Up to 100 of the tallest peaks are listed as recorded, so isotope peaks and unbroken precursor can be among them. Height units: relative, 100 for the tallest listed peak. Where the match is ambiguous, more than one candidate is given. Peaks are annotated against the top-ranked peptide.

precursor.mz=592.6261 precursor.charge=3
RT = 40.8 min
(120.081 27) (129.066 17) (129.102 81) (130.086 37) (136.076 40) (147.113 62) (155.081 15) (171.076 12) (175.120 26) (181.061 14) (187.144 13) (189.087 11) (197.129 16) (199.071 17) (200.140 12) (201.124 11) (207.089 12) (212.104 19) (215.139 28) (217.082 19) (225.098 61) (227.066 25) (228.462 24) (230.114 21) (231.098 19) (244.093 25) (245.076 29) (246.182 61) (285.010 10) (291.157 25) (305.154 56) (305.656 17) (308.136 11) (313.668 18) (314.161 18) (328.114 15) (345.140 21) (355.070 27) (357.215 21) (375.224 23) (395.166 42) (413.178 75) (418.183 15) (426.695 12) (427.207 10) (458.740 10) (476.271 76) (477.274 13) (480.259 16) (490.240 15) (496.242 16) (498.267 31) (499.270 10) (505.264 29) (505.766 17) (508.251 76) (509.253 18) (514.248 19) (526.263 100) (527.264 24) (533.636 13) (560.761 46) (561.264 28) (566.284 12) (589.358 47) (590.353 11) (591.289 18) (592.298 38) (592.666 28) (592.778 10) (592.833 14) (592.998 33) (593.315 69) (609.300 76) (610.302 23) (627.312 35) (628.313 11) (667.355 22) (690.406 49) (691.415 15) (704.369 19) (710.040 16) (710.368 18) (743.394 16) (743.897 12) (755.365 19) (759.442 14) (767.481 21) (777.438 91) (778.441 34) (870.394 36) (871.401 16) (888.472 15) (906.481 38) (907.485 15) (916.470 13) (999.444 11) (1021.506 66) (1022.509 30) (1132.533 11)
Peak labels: 147.113 [y1 +K] | 246.182 [y2 +V] | 375.224 [y3 +E] | 476.271 [y4 +T] | 589.358 [y5 +L] | 690.406 [y6 +T] | 777.438 [y7 +S] | 906.481 [y8 +E] | 1021.506 [y9 +D] | 225.098 [b2 +HS] | 413.178 [b4 +TS] | 526.263 [b5 +L] | 627.312 [b6 +T] | 314.161 [b6²⁺] | 755.365 [b7 +Q] | 870.394 [b8 +D] | 999.444 [b9 +E] | 129.102 [y1-H2O] | 130.086 [y1-NH3] | 357.215 [y3-H2O] | 888.472 [y8-H2O] | 1132.533 [y10-NH3] | 566.284 [y10-H2O²⁺] | 207.089 [b2-H2O] | 308.136 [b3-H2O] | 395.166 [b4-H2O] | 508.251 [b5-H2O] | 609.300 [b6-H2O] | 305.154 [b6-H2O²⁺] | 426.695 [b8-H2O²⁺] | 498.267 [a5] | 171.076 [int(ST-H2O)] | 187.144 [int(LT-CO)] | 189.087 [int(ST)] | 197.129 [int(LT-H2O)] | 199.071 [int(ES-H2O)] | 201.124 [int(SL)] | 212.104 [int(TQ-H2O)] | 215.139 [int(LT)] | 217.082 [int(ES)] | 227.066 [int(DE-H2O)] | 230.114 [int(TQ)] | 231.098 [int(TE)] | 244.093 [int(QD)] | 245.076 [int(DE)] | 345.140 [int(TQD)] | 305.656 [b6-H2O²⁺ iso1] | 477.274 [y4 iso1] | 499.270 [a5 iso1] | 509.253 [b5-H2O iso1] | 527.264 [b5 iso1] | 610.302 [b6-H2O iso1] | 628.313 [b6 iso1] | 691.415 [y6 iso1] | 778.441 [y7 iso1] | 871.401 [b8 iso1] | 907.485 [y8 iso1] | 1022.509 [y9 iso1]
Putative peptide: HSTSLTQDESTLTEVK
Reliability: 99%
PTMs: none
Formula: C73H122N20O31
Calculated monoisotopic mass: 1774.8585 Da
Precursor error: -1.1 ppm
Matched intensity: 68%
Source protein: Zinc finger protein 90 homolog (ZFP90, Q8TF47)
Organism: Homo sapiens

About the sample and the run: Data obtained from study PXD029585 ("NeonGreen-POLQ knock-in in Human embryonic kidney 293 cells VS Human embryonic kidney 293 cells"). The sample originates from Homo sapiens. Recorded for this sample: strain: HEK-293T; material: nuclear extract; extract: mNeonGreen-Trap immunoprecipitation. The protease here was trypsin. Acquisition: HCD on Orbitrap Exploris 480.